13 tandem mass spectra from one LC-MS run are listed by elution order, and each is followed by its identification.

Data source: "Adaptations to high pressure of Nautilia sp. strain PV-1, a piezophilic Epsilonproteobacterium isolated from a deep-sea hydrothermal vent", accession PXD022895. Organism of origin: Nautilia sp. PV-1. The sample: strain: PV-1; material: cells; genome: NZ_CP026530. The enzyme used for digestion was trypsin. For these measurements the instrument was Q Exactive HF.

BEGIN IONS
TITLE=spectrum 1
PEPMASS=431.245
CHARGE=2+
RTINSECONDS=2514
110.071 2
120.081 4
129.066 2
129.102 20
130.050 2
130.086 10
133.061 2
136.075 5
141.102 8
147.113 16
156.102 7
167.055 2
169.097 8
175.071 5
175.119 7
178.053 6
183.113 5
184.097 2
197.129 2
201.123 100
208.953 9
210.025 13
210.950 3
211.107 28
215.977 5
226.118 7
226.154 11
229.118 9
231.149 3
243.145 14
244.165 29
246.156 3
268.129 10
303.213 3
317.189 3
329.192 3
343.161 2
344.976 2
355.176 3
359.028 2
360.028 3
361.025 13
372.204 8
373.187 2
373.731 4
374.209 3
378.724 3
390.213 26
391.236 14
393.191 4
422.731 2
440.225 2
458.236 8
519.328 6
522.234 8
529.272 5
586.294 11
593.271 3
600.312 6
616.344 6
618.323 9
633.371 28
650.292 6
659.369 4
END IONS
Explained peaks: y1 +K 147.113 | y2 +P 244.165 | y3 +F 391.236 | y4 +K 519.328 | y5 +N 633.371 | y5++ 317.189 | y6++ +I 373.731 | b2 +DI 229.118 | b3 +N 343.161 | b5 +KF 618.323 | y1-H2O 129.102 | y1-NH3 130.086 | y2-H2O 226.154 | y3-NH3 374.209 | y5-NH3 616.344 | b2-H2O 211.107 | b5-H2O 600.312 | a2 201.123 | precursor-NH3++ 422.731 | int(NK) 243.145 | int(NKF) 390.213 | immonium F 120.081
Likeliest peptide: DINKFPK - 0.99
Modified residues: none
Formula: C40H64N10O11
Matched intensity: 62%
Cleavages seen: 6 of 6

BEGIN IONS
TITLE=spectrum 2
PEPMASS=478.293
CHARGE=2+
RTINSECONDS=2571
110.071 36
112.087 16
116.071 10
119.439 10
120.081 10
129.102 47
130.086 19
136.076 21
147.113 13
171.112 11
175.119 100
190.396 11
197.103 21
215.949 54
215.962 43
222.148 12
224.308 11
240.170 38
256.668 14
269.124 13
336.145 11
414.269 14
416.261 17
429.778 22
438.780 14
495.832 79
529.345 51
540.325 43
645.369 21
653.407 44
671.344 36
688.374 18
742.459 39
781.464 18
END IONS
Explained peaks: y1 +R 175.119 | y3 +LQ 416.261 | y4 +L 529.345 | y6 +NV 742.459 | b5 540.325 | b6 +L 653.407 | b7 +Q 781.464 | b2-NH3 197.103 | immonium R-NH3 112.087
Likeliest peptide: GRNVLLQR - 0.98
Modified residues: none
Formula: C40H74N16O11
Matched intensity: 37%
Cleavages seen: 5 of 7

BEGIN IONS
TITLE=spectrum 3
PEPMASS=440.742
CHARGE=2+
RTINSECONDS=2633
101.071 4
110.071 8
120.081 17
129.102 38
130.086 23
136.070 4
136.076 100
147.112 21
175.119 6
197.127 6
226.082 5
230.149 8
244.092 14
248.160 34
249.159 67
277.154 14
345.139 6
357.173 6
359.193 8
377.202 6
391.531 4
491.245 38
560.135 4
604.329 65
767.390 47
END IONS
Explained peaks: y1 +K 147.112 | y2 +T 248.160 | y3 +E 377.202 | y4 +N 491.245 | y5 +I 604.329 | y6 +Y 767.390 | b2 +IY 277.154 | y1-H2O 129.102 | y1-NH3 130.086 | y2-H2O 230.149 | y3-H2O 359.193 | a2 249.159 | int(NE-H2O) 226.082 | int(NE) 244.092 | int(NET) 345.139 | int(INE) 357.173 | immonium Y 136.076
Likeliest peptide: IYINETK - 0.99
Modified residues: none
Formula: C40H65N9O13
Matched intensity: 90%
Cleavages seen: 6 of 6

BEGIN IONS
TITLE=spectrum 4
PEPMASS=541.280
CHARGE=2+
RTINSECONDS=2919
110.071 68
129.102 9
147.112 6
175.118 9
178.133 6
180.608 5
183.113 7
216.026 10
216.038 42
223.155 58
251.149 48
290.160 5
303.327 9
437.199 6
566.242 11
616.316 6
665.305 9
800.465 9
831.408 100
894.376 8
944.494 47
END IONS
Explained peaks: y1 +R 175.118 | y5 616.316 | y8 +GAS 831.408 | y9 +L 944.494 | b2 +HL 251.149 | b3-H2O 290.160 | a2 223.155 | immonium H 110.071
Likeliest peptide: HLGASPAWSR - 0.90
Modified residues: none
Formula: C48H72N16O13
Matched intensity: 72%
Cleavages seen: 4 of 9

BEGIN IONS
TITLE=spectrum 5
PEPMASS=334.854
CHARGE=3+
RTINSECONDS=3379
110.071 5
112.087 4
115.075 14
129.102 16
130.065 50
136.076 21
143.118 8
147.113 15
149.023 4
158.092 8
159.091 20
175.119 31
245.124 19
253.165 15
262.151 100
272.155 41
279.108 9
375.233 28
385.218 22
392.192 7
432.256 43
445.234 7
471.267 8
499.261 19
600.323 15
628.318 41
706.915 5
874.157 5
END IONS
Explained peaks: y1 +R 175.119 | y2 +S 262.151 | y3 +I 375.233 | y4 +G 432.256 | y7++ +RDW 445.234 | b3 +LRD 385.218 | b5 +WG 628.318 | y1-NH3 158.092 | y2-NH3 245.124 | y5-H2O 600.323 | b2-NH3 253.165 | immonium R-NH3 112.087 | immonium W 159.091
Likeliest peptide: LRDWGISR - 0.99
Modified residues: none
Formula: C44H71N15O12
Matched intensity: 61%
Cleavages seen: 6 of 7

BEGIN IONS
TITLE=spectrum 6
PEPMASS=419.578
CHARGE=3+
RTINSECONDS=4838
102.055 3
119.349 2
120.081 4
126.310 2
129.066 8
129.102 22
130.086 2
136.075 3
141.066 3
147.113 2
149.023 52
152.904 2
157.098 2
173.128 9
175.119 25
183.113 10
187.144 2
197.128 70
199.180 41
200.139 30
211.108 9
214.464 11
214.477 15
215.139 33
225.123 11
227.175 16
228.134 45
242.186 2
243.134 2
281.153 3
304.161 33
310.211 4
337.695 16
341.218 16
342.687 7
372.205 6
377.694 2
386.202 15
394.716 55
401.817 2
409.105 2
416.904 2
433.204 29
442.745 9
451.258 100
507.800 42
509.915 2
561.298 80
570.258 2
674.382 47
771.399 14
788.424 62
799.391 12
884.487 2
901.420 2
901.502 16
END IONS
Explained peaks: y1 +R 175.119 | y2 +E 304.161 | y3 +E 433.204 | y4 +K 561.298 | y4++ 281.153 | y5 +I 674.382 | y5++ 337.695 | y6 +N 788.424 | y6++ 394.716 | y7 +L 901.502 | y7++ 451.258 | y8++ +I 507.800 | b2 +EL 243.134 | y6-NH3 771.399 | y6-NH3++ 386.202 | y7-NH3 884.487 | y7-NH3++ 442.745 | b2-H2O 225.123 | a1 102.055 | a2 215.139 | int(LI-CO) 199.180 | int(LN-CO) 200.139 | int(LI) 227.175 | int(LN) 228.134 | int(IK) 242.186 | int(ILN) 341.218
Likeliest peptide: ELILNIKEER - 0.99
Modified residues: none
Formula: C55H97N15O18
Matched intensity: 73%
Cleavages seen: 8 of 9

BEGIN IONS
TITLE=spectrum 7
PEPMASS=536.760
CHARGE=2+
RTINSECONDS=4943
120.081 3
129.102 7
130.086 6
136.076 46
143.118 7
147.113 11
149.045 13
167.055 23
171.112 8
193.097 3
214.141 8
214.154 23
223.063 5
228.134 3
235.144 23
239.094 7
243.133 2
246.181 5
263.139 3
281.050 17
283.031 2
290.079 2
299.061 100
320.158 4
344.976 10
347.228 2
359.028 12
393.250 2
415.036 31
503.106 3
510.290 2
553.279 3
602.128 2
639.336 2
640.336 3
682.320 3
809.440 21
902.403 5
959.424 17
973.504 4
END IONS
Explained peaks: y1 +K 147.113 | y2 +V 246.181 | y3 +F 393.250 | y4 +C(cam) 553.279 | y5 +E 682.320 | y7 +GY 902.403 | y8 +G 959.424 | b2 +LG 171.112 | b3 +G 228.134 | y1-H2O 129.102 | y1-NH3 130.086 | a2 143.118 | immonium F 120.081 | immonium Y 136.076
Likeliest peptide: LGGYEC(cam)FVK - 0.99
Modified residues: carbamidomethylation on C6
Formula: C49H73N11O14S
Matched intensity: 28%
Cleavages seen: 8 of 8
Further peaks fit a co-eluting peptide: VYGIEYTVK/2 at m/z 536.29, with b2 263.139 | b3 320.158 | y3 347.228 | y4 510.290 | y5 639.336 | y7 809.440

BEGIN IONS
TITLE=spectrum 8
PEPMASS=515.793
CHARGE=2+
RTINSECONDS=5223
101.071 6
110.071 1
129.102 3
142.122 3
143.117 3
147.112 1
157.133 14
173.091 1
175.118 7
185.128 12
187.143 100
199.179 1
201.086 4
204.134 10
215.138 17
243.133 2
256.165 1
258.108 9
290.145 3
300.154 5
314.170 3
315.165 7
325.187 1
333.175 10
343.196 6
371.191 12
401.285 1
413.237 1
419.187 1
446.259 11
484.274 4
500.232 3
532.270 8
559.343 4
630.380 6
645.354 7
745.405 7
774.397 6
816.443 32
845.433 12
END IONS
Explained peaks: y1 +K 147.112 | y2 +G 204.134 | y3 +E 333.175 | y4 +I 446.259 | y5 +I 559.343 | y6 +A 630.380 | y7 +D 745.405 | y8 +A 816.443 | b2 +TI 215.138 | y1-H2O 129.102 | y3-H2O 315.165 | a2 187.143 | int(IA-CO) 157.133 | int(IA) 185.128 | int(IE) 243.133 | int(ADA) 258.108 | int(IAD) 300.154 | int(IADA) 371.191 | int(DAII) 413.237
Likeliest peptide: TIADAIIEGK - 0.99
Modified residues: none
Formula: C45H79N11O16
Matched intensity: 76%
Cleavages seen: 8 of 9

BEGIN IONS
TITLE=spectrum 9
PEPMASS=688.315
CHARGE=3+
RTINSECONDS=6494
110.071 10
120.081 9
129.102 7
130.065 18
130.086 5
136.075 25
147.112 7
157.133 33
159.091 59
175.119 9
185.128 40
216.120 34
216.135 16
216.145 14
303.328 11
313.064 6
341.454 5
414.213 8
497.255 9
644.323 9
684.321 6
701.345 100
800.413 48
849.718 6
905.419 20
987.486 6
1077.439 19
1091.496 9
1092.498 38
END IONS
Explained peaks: y1 +R 175.119 | y4 +NHA 497.255 | y5 +F 644.323 | y6 +G 701.345 | y7 +V 800.413 | b3 +YLH 414.213 | b8 1077.439 | y6-NH3 684.321 | immonium H 110.071 | immonium F 120.081 | immonium Y 136.075 | immonium W 159.091
Likeliest peptide: YLHSWEM(ox)NWVGFNHAR - 0.90
Modified residues: oxidation on M7
Formula: C95H127N27O24S
Matched intensity: 53%
Cleavages seen: 7 of 15

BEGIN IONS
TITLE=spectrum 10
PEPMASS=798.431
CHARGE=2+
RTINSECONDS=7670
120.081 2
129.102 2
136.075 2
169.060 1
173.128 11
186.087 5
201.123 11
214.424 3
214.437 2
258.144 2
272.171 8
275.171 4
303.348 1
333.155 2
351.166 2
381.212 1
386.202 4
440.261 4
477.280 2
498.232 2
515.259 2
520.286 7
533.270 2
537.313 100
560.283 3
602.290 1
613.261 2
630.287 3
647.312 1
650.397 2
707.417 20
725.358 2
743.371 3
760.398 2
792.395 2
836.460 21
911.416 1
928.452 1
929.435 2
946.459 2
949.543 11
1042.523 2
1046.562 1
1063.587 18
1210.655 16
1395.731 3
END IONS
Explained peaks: y2 +PR 272.171 | y4 +PA 440.261 | y5 +P 537.313 | y6 +I 650.397 | y7 +G 707.417 | y8 +E 836.460 | y9 +L 949.543 | y10 +N 1063.587 | y11 +F 1210.655 | y13 +GQ 1395.731 | b2 +SL 201.123 | b3 +G 258.144 | b4 +Q 386.202 | b5 +F 533.270 | b6 +N 647.312 | b7 +L 760.398 | b9 +EG 946.459 | y5-NH3 520.286 | y10-NH3 1046.562 | b5-H2O 515.259 | b6-NH3 630.287 | b7-NH3 743.371 | b9-H2O 928.452 | b9-NH3 929.435 | b10-NH3 1042.523 | a2 173.128 | int(GQ) 186.087 | int(GQF) 333.155 | immonium F 120.081
Likeliest peptide: SLGQFNLEGIPPAPR - 0.99
Modified residues: none
Formula: C72H114N20O21
Matched intensity: 89%
Cleavages seen: 11 of 14

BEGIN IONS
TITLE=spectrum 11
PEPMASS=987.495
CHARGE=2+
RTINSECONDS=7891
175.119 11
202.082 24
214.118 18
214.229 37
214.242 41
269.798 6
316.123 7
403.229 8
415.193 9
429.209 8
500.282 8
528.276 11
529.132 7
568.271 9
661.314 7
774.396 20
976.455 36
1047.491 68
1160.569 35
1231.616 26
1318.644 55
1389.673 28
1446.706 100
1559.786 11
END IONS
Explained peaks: y1 +R 175.119 | y3 +EV 403.229 | y5 +EE 661.314 | y6 +I 774.396 | y8 +SD 976.455 | y9 +A 1047.491 | y10 +L 1160.569 | y11 +A 1231.616 | y12 +S 1318.644 | y13 +A 1389.673 | y14 +G 1446.706 | y15 +I 1559.786 | b2 +VN 214.118 | b4 +SN 415.193 | b5 +I 528.276 | b6-NH3 568.271 | a5 500.282 | int(NS) 202.082 | int(NSN) 316.123 | int(NSNI) 429.209
Likeliest peptide: VNSNIGASALASDIEEEVR - 0.99
Modified residues: none
Formula: C81H136N24O33
Matched intensity: 85%
Cleavages seen: 13 of 18

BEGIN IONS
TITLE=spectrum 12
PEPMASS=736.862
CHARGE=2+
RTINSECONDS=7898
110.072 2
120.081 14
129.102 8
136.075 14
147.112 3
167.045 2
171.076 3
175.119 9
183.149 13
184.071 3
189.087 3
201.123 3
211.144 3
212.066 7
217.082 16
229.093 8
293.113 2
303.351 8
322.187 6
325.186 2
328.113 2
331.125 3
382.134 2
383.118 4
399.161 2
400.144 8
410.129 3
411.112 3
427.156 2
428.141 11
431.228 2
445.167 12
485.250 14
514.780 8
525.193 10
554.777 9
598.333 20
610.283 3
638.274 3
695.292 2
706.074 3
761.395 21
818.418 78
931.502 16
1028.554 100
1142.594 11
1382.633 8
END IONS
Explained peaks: y1 +R 175.119 | y2 +F 322.187 | y3 +Y 485.250 | y4 +L 598.333 | y5 +Y 761.395 | y6 +G 818.418 | y7 +I 931.502 | y8 +P 1028.554 | y8++ 514.780 | y9 +N 1142.594 | b2 +TD 217.082 | b3 +N 331.125 | b4 +N 445.167 | b4-H2O 427.156 | b4-NH3 428.141 | b5-NH3 525.193 | b6-NH3 638.274 | b7-NH3 695.292 | a2 189.087 | int(PI-CO) 183.149 | int(PI) 211.144 | int(NN) 229.093 | int(NPI) 325.186 | int(PIGY) 431.228 | immonium F 120.081 | immonium Y 136.075
Likeliest peptide: TDNNPIGYLYFR - 0.99
Modified residues: none
Formula: C68H97N17O20
Matched intensity: 82%
Cleavages seen: 10 of 11

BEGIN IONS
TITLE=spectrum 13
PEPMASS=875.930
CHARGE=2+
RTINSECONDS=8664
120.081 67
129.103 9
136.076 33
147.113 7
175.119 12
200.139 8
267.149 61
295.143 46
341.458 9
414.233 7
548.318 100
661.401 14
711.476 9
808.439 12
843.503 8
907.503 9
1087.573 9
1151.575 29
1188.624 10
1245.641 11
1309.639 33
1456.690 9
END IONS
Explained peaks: y1 +R 175.119 | y4 +PIY 548.318 | y5 +I 661.401 | y6 +M(ox) 808.439 | y7 +V 907.503 | y9 +DE 1151.575 | y11 +GT 1309.639 | b2 +FF 295.143 | y7-CH4SO 843.503 | y9-CH4SO 1087.573 | y10-CH4SO 1188.624 | y11-CH4SO 1245.641 | a2 267.149 | immonium F 120.081 | immonium Y 136.076
Likeliest peptide: FFFGTDEVM(ox)IPIYR - 0.99
Modified residues: oxidation on M9
Formula: C84H119N17O22S
Matched intensity: 89%
Cleavages seen: 8 of 13